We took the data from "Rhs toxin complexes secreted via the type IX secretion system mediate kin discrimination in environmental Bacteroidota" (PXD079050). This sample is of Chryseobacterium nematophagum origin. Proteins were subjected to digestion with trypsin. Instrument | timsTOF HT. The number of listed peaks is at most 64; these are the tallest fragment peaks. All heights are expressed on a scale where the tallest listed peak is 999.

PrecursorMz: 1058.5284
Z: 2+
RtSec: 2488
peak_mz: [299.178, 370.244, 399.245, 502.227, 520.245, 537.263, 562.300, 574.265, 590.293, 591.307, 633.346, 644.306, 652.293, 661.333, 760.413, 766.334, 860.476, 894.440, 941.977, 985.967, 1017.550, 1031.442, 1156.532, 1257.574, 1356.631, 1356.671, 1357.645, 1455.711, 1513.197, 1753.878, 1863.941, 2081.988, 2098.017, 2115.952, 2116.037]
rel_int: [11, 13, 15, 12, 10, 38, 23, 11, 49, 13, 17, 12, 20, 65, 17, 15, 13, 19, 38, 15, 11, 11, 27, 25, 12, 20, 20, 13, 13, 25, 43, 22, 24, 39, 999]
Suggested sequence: YAQGGLAVVTDFKNDNFEK
Assignment confidence: 99%
Not ruled out: n/a
Formula: C95H142N24O31 | Calculated monoisotopic mass: 2115.0273 Da | Species: Chryseobacterium nematophagum | Measured neutral mass: 2115.042 Da | Stretches of unproven order: Y1-Q3, G4-L6, D11-F12, N16-K19
What each peak is:
  537.263 y4
  652.293 y5
  766.334 y6
  894.440 y7
  1156.532 y9
  1257.574 y10
  1356.631 y11
  1455.711 y12
  1753.878 y16
  590.293 b6
  661.333 b7
  760.413 b8
  520.245 y4-NH3
  1863.941 y17-H2O
  644.306 b7-NH3
  562.300 a6
  2116.037 p
  1357.645 y11+i